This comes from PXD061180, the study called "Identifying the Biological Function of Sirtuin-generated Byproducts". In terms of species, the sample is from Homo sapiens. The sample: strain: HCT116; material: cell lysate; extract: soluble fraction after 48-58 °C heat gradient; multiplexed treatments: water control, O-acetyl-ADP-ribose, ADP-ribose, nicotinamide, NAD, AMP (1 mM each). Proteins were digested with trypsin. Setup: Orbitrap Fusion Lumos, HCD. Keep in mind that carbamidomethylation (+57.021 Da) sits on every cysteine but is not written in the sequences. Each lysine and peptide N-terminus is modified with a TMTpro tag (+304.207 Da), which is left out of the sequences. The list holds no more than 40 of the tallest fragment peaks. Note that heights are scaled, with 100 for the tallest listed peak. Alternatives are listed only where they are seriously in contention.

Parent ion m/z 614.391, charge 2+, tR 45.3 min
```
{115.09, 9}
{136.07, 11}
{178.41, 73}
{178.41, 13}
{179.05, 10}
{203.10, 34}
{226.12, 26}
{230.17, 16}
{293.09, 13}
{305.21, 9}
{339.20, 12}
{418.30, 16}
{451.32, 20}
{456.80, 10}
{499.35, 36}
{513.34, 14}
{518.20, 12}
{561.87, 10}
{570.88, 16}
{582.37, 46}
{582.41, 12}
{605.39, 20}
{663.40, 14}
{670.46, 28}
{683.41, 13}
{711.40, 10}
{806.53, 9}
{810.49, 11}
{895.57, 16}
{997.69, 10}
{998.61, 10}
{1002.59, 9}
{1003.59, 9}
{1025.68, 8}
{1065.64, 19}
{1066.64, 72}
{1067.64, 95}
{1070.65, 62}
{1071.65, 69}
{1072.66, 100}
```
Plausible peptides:
1. LLRPQLPS (prob. 0.95)
PTMs: only the fixed ones; Formula: C50[13C]7H99N13[15N]2O14; Calculated monoisotopic mass: 1226.7671 Da; Bond coverage: 4 of 7; Protein's organism: Homo sapiens; Order not shown by the fragments: L2-Q5
Matched peaks: 203.10 (y2), 810.49 (y7), 418.30 (b1), 456.80 (b5++), 1025.68 (b6), 513.34 (b6++), 561.87 (b7++), 670.46 (b3-NH3), 895.57 (b5-NH3), 997.69 (a6), 605.39 (precursor-H2O++), 305.21 (intact tag)